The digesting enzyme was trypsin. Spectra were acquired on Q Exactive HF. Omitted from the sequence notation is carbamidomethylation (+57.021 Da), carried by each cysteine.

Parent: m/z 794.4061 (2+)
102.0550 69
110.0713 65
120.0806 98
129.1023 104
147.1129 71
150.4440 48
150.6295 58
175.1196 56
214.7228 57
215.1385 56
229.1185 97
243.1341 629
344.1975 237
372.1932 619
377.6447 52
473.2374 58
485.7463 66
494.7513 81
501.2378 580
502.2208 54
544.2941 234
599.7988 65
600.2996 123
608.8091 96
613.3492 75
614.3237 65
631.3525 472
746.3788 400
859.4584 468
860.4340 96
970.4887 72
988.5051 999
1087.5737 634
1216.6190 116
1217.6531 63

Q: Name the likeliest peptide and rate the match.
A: {"(-17.03)-QFLEVELDQAREK": "99%"}

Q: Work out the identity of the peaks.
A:
147.1129 → y1
631.3525 → y5
746.3788 → y6
859.4584 → y7
988.5051 → y8
494.7513 → y8(2+)
1087.5737 → y9
544.2941 → y9(2+)
1216.6190 → y10
608.8091 → y10(2+)
372.1932 → b3
501.2378 → b4
600.2996 → b5
129.1023 → y1-H2O
613.3492 → y5-H2O
614.3237 → y5-NH3
970.4887 → y8-H2O
485.7463 → y8-H2O(2+)
599.7988 → y10-H2O(2+)
344.1975 → a3
473.2374 → a4
215.1385 → int. LE-CO
229.1185 → int. EV
243.1341 → int. LE
102.0550 → Imm-E
120.0806 → Imm-F

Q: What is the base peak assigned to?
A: The ion observed at m/z 988.5051 is y8. It represents the last 8 residues (ELDQAREK), charge 1+.